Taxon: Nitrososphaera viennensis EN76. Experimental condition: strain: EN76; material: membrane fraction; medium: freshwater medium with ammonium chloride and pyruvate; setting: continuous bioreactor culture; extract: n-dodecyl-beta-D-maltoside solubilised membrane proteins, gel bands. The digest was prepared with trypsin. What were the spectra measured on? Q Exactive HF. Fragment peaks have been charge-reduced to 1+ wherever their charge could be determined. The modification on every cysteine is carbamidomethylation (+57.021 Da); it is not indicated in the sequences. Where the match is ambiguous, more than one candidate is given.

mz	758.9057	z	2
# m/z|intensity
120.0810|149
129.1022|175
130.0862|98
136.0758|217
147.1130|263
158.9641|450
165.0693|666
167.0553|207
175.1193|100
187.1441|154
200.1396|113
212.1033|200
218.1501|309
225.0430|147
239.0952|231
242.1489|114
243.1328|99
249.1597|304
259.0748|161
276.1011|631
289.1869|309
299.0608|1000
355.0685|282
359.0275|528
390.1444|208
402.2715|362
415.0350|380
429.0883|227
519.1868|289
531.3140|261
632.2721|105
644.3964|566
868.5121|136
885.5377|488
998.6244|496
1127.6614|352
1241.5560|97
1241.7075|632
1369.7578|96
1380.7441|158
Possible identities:
1. M[Oxidation]QNEIQILELAAK (secure, 99%)
Modified residues: oxidation on M1 | Molecular formula: C65H113N17O22S | Monoisotopic mass: 1515.7967 Da | Error: +0.1 ppm | Intensity explained: 55% | Bonds covered: 11 of 12 | Protein match: histidine kinase (NVIE_021310, A0A060HLN9) | Location: 59-71 | Taxon: Nitrososphaera viennensis
Ion assignments: 147.1130 y(1), 218.1501 y(2), 289.1869 y(3), 402.2715 y(4), 531.3140 y(5), 644.3964 y(6), 885.5377 y(8), 998.6244 y(9), 1127.6614 y(10), 1241.7075 y(11), 1369.7578 y(12), 276.1011 b(2), 390.1444 b(3), 519.1868 b(4), 632.2721 b(5), 129.1022 y(1)-18, 130.0862 y(1)-17, 200.1396 y(2)-18, 868.5121 y(8)-17, 212.1033 b(2)-64, 259.0748 b(2)-17, 242.1489 IQ internal, 243.1328 EI internal